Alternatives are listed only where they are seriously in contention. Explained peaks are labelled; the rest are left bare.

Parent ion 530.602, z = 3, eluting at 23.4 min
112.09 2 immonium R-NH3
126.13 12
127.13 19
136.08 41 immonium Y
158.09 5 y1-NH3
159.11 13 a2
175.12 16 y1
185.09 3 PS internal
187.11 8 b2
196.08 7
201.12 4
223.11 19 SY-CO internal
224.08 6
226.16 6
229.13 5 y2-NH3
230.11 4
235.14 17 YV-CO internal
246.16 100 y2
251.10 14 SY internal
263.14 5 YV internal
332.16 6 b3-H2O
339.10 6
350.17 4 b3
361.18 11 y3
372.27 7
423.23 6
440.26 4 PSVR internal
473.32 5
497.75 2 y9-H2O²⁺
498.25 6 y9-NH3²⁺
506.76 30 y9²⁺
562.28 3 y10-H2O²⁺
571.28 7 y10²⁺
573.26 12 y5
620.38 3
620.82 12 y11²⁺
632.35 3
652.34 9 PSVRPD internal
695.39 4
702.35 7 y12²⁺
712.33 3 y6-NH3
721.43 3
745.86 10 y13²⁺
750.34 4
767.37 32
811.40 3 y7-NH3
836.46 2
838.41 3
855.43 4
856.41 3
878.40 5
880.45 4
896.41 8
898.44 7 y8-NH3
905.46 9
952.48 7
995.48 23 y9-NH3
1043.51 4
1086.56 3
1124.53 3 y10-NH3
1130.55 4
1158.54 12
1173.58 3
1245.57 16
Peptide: VSYVEPSVRPDDAR, 99%
Formula: C68H108N20O24; Backbone bonds with an ion: 9 of 13; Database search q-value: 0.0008; From protein: Multifunctional fusion protein (glyS, A0AA45LEL8); Organism: Actinosynnema pretiosum; Neutral mass: 1588.784 Da; Residues the ladder does not order: P6-R9, P10-D11

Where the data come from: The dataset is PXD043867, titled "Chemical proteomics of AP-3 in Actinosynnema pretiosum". Species: Actinosynnema pretiosum. Conditions of this sample: strain: ATCC 31280; material: mycelium cell lysate; genotype: wild type; extract: photoaffinity probe pull-down, streptavidin enrichment; tmt mix: dead-YNE control probe (126) and QG-YNE AP-3 probe (127). Protein cleavage by trypsin. Spectra were acquired by HCD fragmentation; the instrument was Orbitrap Fusion Lumos.